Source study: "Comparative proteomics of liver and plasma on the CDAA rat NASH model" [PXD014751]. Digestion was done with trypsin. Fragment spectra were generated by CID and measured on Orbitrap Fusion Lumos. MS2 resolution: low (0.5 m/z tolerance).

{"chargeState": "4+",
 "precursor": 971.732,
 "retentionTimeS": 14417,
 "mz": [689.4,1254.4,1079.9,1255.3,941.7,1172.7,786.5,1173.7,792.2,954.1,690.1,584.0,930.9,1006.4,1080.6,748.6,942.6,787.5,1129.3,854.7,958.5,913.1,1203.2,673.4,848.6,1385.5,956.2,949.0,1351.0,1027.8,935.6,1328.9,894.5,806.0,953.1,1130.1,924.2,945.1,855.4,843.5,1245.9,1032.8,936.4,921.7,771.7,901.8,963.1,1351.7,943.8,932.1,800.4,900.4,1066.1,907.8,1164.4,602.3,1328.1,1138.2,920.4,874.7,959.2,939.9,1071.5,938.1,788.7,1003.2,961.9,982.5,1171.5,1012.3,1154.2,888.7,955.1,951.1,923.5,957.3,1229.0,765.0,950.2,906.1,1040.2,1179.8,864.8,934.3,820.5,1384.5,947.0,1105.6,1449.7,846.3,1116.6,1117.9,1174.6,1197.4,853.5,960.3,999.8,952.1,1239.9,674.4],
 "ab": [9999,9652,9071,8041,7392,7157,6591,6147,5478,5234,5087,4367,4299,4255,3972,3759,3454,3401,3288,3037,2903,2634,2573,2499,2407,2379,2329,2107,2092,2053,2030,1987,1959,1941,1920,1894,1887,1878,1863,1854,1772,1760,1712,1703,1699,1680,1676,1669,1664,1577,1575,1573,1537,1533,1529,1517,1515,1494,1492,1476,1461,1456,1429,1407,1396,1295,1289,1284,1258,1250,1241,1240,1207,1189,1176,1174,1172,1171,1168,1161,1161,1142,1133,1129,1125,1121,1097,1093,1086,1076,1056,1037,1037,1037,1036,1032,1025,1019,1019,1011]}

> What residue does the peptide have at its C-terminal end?
It is arginine (R).

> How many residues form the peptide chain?
Residue count: 34.

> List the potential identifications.
[TMT6plex]-C[Carbamidomethyl]LVAIGGSENFYSVFEGELSDTIPVVHASIAGC[Carbamidomethyl]R, probability 99%

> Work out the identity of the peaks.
{"584.0": "y(11)++", "748.6": "y(14)++ +DTI", "792.2": "y(15)++ +S", "913.1": "y(17)++ +EL", "941.7": "y(18)++ +G", "1006.4": "y(19)++ +E", "1079.9": "y(20)++ +F", "1129.3": "y(21)++ +V", "1172.7": "y(22)++ +S", "1254.4": "y(23)++ +Y", "602.3": "b(3) +[TMT6plex]-C[Carbamidomethyl]LV", "673.4": "b(4) +A", "786.5": "b(5) +I", "843.5": "b(6) +G", "900.4": "b(7) +G", "1116.6": "b(9) +SE", "674.4": "b(4) 13C", "787.5": "b(5) 13C"}

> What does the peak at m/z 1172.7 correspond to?
m/z 1172.7 is due to y(22)++, that is, the last 22 residues (SVFEGELSDTIPVVHASIAGCR), charge 2+.

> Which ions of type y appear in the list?
y11, y14, y15, y17, y18, y19, y20, y21, y22 and y23.

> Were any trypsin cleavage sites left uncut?
No.